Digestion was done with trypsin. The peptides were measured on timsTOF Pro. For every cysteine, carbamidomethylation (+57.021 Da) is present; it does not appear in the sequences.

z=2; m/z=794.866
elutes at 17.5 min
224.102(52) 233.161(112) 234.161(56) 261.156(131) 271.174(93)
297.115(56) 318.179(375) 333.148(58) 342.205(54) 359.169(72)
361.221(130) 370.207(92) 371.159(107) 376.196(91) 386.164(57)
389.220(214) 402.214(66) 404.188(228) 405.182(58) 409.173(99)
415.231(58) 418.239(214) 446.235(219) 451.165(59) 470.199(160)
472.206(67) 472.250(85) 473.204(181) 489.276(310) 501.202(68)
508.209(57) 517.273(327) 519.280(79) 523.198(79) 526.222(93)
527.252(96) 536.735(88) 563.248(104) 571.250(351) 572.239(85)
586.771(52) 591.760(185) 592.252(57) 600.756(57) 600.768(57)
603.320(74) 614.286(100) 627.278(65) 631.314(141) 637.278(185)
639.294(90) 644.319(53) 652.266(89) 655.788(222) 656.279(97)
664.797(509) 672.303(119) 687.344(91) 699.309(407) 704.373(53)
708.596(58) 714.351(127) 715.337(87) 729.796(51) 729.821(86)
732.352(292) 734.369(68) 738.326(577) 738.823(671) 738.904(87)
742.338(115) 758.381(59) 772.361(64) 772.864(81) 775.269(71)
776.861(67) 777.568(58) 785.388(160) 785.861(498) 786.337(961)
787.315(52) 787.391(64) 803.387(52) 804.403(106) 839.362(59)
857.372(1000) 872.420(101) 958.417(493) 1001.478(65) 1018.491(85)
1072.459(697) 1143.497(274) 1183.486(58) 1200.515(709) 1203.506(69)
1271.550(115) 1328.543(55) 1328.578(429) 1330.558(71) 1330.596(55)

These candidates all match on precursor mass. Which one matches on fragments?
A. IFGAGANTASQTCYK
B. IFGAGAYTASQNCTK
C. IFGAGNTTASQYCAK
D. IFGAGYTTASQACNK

The answer is A. Matched b and y ion counts: 22 for A, 14 for B, 11 for C and 11 for D.

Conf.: 0.99
Peak labels: y(7)+ (857.372) | y(6)+ (786.337) | y(11)+ (1200.515) | y(9)+ (1072.459) | y(14)++ isotope (738.823) | y(14)++ (738.326) | y(13)++ (664.797) | p-H2O++ (785.861) | y(8)+ (958.417) | y(13)+ (1328.578) | y(5)+ (699.309) | b(3)+ (318.179) | y(4)+ (571.250) | b(6)+ (517.273) | a(6)+ (489.276) | b(8)+ (732.352) | y(10)+ (1143.497) | y(13)-H2O++ (655.788) | b(5)+ (446.235) | b(4)+ (389.220) | a(5)+ (418.239) | y(11)-H2O++ (591.760) | b(9)-H2O+ (785.388) | y(3)+ (470.199) | b(7)+ (631.314) | b(2)+ (261.156) | a(4)+ (361.221) | b(8)-H2O+ (714.351) | y(12)+ (1271.550) | a(2)+ (233.161) | y(10)-H2O++ (563.248) | b(10)-H2O+ (872.420) | b(7)-NH3+ (614.286) | y(13)-NH3++ (656.279) | y(9)++ (536.735) | b(8)-NH3+ (715.337) | y(14)-NH3++ (729.821) | b(11)+ (1018.491) | a(7)+ (603.320) | y(12)-H2O++ (627.278) | y(7)-H2O+ (839.362) | y(11)-NH3+ (1183.486) | y(11)-NH3++ (592.252) | y(11)++ (600.768) | b(9)+ (803.387)